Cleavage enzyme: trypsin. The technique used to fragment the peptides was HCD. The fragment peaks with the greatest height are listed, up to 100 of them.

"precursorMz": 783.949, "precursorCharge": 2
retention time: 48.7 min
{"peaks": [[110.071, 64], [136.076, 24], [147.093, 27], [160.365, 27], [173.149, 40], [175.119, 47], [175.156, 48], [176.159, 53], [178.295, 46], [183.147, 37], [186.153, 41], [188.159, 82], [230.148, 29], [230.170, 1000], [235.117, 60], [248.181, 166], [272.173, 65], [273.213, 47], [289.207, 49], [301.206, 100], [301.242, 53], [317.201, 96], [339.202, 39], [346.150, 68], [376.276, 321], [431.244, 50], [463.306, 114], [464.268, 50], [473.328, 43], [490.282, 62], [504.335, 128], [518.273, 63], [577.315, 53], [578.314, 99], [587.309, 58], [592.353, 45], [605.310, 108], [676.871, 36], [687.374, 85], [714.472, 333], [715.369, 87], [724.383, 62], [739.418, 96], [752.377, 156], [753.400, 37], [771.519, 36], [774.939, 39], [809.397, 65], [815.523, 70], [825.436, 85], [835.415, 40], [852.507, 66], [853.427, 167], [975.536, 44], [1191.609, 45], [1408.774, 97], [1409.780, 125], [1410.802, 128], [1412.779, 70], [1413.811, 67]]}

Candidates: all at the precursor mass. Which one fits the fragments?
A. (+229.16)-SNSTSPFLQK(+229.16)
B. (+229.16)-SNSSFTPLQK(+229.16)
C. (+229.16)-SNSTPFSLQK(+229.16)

Pick B, (+229.16)-SNSSFTPLQK(+229.16).

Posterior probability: 99%
Ion assignments:
230.170	intact tag
289.207	a1
317.201	b1
339.202	internal PLQ
376.276	y1
431.244	b2
490.282	a3
504.335	y2
518.273	b3
577.315	a4
605.310	b4
714.472	y4
724.383	a5
752.377	b5
774.939	precursor-H2O++
815.523	y5
825.436	a6
835.415	b6-H2O
853.427	b6
1191.609	b9